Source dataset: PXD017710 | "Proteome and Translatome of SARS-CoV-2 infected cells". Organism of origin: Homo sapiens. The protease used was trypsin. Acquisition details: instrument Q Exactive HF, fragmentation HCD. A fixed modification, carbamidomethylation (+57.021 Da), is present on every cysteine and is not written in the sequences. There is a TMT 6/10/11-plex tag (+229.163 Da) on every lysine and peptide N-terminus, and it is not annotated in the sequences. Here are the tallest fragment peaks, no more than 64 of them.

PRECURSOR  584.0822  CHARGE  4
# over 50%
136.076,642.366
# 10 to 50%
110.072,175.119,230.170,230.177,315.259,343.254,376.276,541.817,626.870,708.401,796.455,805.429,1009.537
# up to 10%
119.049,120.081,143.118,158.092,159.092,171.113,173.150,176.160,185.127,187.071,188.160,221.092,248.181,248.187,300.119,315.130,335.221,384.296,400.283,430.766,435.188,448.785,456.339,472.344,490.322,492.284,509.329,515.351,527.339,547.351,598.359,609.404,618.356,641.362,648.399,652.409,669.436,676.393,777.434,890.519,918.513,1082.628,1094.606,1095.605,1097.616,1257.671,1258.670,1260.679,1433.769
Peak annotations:
110.07	H immonium
136.08	Y immonium
143.12	int. GI-28
158.09	y1-17
171.11	int. GI
175.12	y1
187.07	int. GE
221.09	int. YG
230.17	cleaved tag
300.12	int. PSD
315.13	int. GEQ
315.26	a1
335.22	y3(2+)
343.25	b1
448.79	y5(2+)
509.33	b3-18
515.35	y2-17
527.34	b3
541.82	y7(2+)
598.36	y8(2+)
618.36	y9-17(2+)
626.87	y9(2+)
642.37	b4
652.41	y3-17
669.44	y3
708.40	y10(2+)
777.43	a5
805.43	b5
890.52	a6
918.51	b6
1082.63	y7
Best candidate: LPSDYIYGIGEQVHKR, 99%
Mods: only the fixed ones | Formula: C101[13C]8H171N25[15N]2O29 | Mass error: +2.2 ppm | Explained intensity: 75% | Cleavages seen: 11 of 15 | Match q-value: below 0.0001 | Protein match: Sucrase-isomaltase, intestinal (SI, P14410) | Position in protein: 233-248 | Protein's organism: Homo sapiens | Residues whose order the peaks leave open: P2-S3, G10-E11, Q12-V13, H14-K15